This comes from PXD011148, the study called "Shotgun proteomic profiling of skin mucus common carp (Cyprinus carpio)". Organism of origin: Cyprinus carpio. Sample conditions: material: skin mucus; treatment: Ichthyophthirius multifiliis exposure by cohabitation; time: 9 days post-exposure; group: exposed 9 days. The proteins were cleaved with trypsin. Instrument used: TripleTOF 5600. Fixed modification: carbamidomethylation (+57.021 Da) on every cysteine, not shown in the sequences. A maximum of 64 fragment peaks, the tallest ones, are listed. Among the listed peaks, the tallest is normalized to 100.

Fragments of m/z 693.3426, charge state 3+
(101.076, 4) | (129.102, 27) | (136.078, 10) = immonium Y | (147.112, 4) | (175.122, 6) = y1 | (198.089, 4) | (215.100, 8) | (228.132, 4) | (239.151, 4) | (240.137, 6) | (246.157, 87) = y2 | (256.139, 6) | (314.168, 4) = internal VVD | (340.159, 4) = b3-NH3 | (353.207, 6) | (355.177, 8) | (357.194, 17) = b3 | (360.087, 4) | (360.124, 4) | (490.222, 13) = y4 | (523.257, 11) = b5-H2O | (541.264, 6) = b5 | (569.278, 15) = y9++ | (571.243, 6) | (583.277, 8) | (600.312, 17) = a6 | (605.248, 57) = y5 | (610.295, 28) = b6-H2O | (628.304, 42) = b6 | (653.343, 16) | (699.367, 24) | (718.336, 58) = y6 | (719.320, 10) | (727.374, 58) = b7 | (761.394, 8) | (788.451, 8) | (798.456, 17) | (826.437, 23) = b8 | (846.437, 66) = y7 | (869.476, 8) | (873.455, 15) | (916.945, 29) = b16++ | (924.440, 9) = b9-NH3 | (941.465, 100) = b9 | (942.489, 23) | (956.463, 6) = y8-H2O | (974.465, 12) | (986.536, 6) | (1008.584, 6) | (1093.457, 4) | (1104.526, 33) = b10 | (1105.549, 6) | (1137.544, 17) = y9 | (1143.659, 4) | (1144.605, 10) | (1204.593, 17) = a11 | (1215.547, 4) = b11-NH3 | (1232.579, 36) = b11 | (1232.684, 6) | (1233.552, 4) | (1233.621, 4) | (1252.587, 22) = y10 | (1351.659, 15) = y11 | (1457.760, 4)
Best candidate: RAEPSSVVDYQKIDEDAR (confidence 99%)
PTMs: none
Calculated monoisotopic mass: 2077.0076 Da
Mass error: -0.8 ppm
Explained intensity: 73%
Stretches of unproven order: R1-E3, P4-S5, E15-D16